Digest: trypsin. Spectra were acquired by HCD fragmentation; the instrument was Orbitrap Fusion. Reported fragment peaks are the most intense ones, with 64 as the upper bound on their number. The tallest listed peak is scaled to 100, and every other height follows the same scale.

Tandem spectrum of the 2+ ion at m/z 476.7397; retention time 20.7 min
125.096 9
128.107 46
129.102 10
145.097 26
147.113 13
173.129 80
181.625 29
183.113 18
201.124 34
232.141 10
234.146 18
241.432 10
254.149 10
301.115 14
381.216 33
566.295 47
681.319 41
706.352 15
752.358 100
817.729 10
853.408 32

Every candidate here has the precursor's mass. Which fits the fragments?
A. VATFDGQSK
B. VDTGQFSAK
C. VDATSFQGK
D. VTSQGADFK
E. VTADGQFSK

Candidate E. In terms of matched b and y ions, the counts are 4 for A, 2 for B, 3 for C, 4 for D and 8 for E.

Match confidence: confident
Fragment ions:
* 129.102 = y1-H2O
* 147.113 = y1
* 173.129 = a2
* 183.113 = b2-H2O
* 201.124 = b2
* 234.146 = y2
* 254.149 = b3-H2O
* 301.115 = int(DGQ)
* 381.216 = y3
* 566.295 = y5
* 681.319 = y6
* 752.358 = y7
* 853.408 = y8